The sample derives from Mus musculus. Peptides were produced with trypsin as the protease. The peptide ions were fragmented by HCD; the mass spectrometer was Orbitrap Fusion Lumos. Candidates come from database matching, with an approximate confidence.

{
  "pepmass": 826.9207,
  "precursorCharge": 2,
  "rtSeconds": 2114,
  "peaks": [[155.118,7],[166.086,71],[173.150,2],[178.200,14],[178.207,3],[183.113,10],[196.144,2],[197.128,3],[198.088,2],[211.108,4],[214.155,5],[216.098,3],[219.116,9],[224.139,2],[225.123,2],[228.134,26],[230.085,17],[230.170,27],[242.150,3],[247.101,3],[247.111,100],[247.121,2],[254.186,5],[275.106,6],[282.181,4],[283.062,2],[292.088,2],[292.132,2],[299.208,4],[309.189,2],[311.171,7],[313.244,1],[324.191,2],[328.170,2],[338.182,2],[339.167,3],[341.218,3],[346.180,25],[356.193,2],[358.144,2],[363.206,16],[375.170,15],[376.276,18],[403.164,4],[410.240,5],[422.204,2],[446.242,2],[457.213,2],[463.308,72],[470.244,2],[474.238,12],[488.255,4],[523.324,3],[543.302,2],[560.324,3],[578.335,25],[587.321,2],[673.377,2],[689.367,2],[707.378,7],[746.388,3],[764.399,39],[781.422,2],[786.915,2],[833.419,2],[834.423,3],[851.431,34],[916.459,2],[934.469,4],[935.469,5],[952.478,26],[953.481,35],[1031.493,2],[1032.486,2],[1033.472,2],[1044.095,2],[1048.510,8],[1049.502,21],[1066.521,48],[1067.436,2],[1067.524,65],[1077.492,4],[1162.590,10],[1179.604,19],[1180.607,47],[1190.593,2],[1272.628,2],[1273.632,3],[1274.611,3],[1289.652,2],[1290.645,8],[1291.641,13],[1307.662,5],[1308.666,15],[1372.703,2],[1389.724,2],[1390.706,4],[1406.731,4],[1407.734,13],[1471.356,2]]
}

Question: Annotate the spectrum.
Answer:
376.276 → y1 +K[TMT6plex]
463.308 → y2 +S
578.335 → y3 +D
707.378 → y4 +E
764.399 → y5 +G
851.431 → y6 +S
952.478 → y7 +T
1066.521 → y8 +N
1179.604 → y9 +I
1307.662 → y10 +Q
1406.731 → y11 +V
247.111 → b2 +VM[Oxidation]
346.180 → b3 +V
474.238 → b4 +Q
587.321 → b5 +I
560.324 → y3-H2O
689.367 → y4-H2O
746.388 → y5-H2O
833.419 → y6-H2O
934.469 → y7-H2O
1048.510 → y8-H2O
1049.502 → y8-NH3
1289.652 → y10-H2O
1290.645 → y10-NH3
183.113 → b2-CH4SO
282.181 → b3-CH4SO
328.170 → b3-H2O
410.240 → b4-CH4SO
457.213 → b4-NH3
523.324 → b5-CH4SO
219.116 → a2
446.242 → a4
198.088 → internal NT-H2O
214.155 → internal QI-CO
216.098 → internal NT
228.134 → internal VQ
242.150 → internal QI
341.218 → internal VQI
356.193 → internal QIN
375.170 → internal M[Oxidation]VQ
488.255 → internal M[Oxidation]VQI
230.170 → intact tag

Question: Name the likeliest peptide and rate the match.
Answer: VM[Oxidation]VQINTSGEDSK[TMT6plex]
Match probability: 99%
Runners-up: none in contention

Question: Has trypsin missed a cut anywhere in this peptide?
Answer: Missed sites: 0.